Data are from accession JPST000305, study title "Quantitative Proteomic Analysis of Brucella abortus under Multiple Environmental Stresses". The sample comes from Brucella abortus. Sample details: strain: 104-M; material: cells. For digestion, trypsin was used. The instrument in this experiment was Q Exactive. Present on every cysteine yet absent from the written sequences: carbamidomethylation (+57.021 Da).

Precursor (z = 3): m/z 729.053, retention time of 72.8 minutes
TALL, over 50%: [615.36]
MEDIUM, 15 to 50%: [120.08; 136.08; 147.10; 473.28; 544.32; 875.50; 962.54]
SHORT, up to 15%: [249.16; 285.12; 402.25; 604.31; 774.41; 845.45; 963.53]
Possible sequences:
1) YLQQAGIAYSQSFIAAALNR, probable, 90%
Molecular formula: C99H153N27O29
Calculated mass: 2184.1328 Da
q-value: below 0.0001
Taxon: Brucella abortus
Neutral mass: 2184.137 Da
Order not fixed by the main ion series: Y1-A5, G6-I7, Y9-Q11, F13-I14, L18-R20
Assigned peaks: y6 615.36, y5 544.32, imm F 120.08, imm Y 136.08, y9 962.54, y8 875.50, y4 473.28, b7 774.41, b8 845.45, y3 402.25, b5 604.31, a2 249.16